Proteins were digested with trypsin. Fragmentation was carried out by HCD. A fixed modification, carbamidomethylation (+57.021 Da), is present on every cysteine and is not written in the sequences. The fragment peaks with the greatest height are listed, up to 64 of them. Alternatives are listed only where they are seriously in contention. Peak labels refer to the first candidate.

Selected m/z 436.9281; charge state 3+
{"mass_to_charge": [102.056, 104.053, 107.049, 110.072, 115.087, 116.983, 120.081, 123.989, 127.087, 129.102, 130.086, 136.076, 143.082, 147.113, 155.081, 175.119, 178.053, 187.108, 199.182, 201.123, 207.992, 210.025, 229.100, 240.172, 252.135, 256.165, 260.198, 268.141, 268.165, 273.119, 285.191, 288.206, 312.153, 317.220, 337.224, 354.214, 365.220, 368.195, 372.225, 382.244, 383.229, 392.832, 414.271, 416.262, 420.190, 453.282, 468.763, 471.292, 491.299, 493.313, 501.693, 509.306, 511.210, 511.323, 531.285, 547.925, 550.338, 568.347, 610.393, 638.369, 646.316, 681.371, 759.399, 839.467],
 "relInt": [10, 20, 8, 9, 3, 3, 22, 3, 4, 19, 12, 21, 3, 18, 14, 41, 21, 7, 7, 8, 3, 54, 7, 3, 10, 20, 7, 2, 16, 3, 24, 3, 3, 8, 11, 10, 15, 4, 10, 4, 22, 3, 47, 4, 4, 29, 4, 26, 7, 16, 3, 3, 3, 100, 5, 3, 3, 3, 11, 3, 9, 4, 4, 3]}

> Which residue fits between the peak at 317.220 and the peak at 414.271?
A gap of 97.051 fits proline (P), residue mass 97.053.

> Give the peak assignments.
- y(1), 147.11
- y(2), 260.20
- y(3), 317.22
- y(4), 414.27
- y(5), 511.32
- y(5)^2, 256.17
- y(6), 610.39
- b(2), 285.19
- b(3), 372.23
- b(4), 471.29
- b(5), 568.35
- y(1)-17, 130.09
- b(2)-17, 268.17
- b(3)-18, 354.21
- b(4)-18, 453.28
- b(5)-18, 550.34
- b(6)-18, 681.37
- a(1), 129.10
- int PG-28, 127.09
- int PG, 155.08
- int SV, 187.11
- int PM, 229.10
- int PPG, 252.14
- int PPGI, 365.22
- imm M, 104.05

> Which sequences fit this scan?
* [Carbamyl]-LKSVPMVPPGIK, probability 0.99

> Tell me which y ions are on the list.
y1, y2, y3, y4, y5 and y6.